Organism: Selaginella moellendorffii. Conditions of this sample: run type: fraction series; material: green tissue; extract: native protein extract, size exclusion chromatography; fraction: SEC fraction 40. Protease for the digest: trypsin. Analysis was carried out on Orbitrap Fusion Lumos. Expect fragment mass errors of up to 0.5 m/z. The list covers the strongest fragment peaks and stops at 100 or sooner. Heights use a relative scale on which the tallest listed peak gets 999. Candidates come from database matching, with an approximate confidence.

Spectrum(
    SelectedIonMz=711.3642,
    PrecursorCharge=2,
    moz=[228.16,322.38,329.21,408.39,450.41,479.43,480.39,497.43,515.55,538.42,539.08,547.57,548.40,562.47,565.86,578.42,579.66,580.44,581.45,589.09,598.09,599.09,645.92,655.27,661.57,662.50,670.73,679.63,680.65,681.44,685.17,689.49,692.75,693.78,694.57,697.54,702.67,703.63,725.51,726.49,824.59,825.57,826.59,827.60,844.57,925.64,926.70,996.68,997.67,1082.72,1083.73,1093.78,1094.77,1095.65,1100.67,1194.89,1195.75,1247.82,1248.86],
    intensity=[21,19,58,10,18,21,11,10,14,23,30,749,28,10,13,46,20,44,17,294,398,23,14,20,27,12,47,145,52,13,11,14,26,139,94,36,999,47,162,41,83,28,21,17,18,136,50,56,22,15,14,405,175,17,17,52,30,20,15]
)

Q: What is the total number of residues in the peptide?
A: Residue count: 12.

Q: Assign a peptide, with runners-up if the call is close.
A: LNTPATVM(ox)QQFR, almost certain, 99%

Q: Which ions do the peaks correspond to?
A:
mz,ion
228.16,b2
322.38,y2
329.21,b3
408.39,b4-18
450.41,y3
479.43,b5-18
538.42,y9-18^2
547.57,y9^2
578.42,y4
580.44,b6-18
589.09,y10-18^2
598.09,y10^2
679.63,b7-18
697.54,b7
702.67,precursor-18^2
725.51,y5
726.49,y5 iso1
824.59,y6
825.57,y6 iso1
844.57,b8
925.64,y7
926.70,y7 iso1
996.68,y8
997.67,y8 iso1
1082.72,b10-18
1093.78,y9
1094.77,y9 iso1
1100.67,b10
1194.89,y10
1195.75,y10 iso1
1247.82,b11
1248.86,b11 iso1

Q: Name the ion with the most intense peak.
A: The peak at m/z 702.67 is assigned to precursor-18^2, which represents the whole peptide after loss of water.

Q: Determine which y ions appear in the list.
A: y2, y3, y4, y5, y6, y7, y8, y9 and y10.